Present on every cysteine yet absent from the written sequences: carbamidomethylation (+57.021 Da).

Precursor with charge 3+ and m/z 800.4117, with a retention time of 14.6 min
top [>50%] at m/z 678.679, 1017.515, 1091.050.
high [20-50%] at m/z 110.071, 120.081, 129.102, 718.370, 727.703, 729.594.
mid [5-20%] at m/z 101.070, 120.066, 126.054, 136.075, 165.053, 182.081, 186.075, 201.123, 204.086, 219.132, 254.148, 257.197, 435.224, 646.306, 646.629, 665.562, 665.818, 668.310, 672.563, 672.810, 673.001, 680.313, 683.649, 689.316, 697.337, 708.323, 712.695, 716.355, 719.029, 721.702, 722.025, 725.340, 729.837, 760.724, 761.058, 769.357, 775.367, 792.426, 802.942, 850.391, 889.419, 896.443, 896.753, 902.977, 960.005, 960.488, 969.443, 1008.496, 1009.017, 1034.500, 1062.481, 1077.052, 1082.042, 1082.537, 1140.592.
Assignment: KKKYEDEINKRTAAENDFVT [90%]
Molecular formula: C104H167N29O36
Explained intensity: 36%
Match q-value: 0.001
From protein: Keratin, type II cytoskeletal 2 epidermal (KRT2, P35908)
Position in protein: 265-284
Taxon: Homo sapiens
Cleavage: one end was not made by the enzyme
Residues whose order the peaks leave open: K3-D6, E7-A13, A14-E15
Assigned peaks:
120.066,y1
219.132,y2
257.197,b2
129.102,b2++
792.426,b6
802.942,b13++
902.977,b15++
960.005,b16++
1017.515,b17++
1091.050,b18++
1140.592,b19++
201.123,y2-H2O
1082.042,b18-H2O++
1082.537,b18-NH3++
120.081,F immonium
136.075,Y immonium

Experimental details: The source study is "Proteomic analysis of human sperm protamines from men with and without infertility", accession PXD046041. The origin of the sample is Homo sapiens. Sample details: material: sperm; extract: acid-extracted protamines, gel bands of protamine 1 and 2. Peptides were produced with chymotrypsin as the protease. Tandem mass spectra were obtained on Orbitrap Fusion Lumos.